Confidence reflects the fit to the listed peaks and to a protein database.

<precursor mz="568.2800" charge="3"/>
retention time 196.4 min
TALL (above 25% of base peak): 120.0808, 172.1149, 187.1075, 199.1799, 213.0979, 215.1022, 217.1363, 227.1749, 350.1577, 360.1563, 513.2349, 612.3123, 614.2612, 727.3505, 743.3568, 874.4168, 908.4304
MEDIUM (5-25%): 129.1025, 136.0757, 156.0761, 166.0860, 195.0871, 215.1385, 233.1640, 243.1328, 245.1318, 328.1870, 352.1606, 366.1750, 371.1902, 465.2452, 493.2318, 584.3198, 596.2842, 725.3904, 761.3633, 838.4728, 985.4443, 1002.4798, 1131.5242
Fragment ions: 156.0761 -> y1 +H | 213.0979 -> y2 +G | 350.1577 -> y3 +H | 614.2612 -> y5 +TY | 727.3505 -> y6 +L | 874.4168 -> y7 +F | 1002.4798 -> y8 +Q | 1131.5242 -> y9 +E | 245.1318 -> b2 +ML | 360.1563 -> b3 +D | 195.0871 -> y2-H2O | 985.4443 -> y8-NH3 | 493.2318 -> y8-NH3(2+) | 217.1363 -> a2 | 187.1075 -> internal DV-CO | 215.1022 -> internal DV | 215.1385 -> internal LT | 243.1328 -> internal LE | 328.1870 -> internal LDV | 371.1902 -> internal LEQ | 120.0808 -> immonium F | 136.0757 -> immonium Y
Leading candidate: MLDVLEQFLTYHGH
Posterior probability: 99%
Mods: none; Chemical formula: C78H115N19O22S; Precursor mass error: -0.2 ppm; Share of listed intensity explained: 54%; Cleavages seen: 10 of 13; Protein match: Helicase SRCAP (SRCAP, Q6ZRS2); Location: 2071-2084

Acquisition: Taxonomy: Homo sapiens. Conditions of this sample: strain: K562; treatment: none (nuclear proteome); extract: nuclear extract, FASP digest; method: label-free, SAX fractionation; fraction: SAX pH 3. Fragmentation technique: HCD.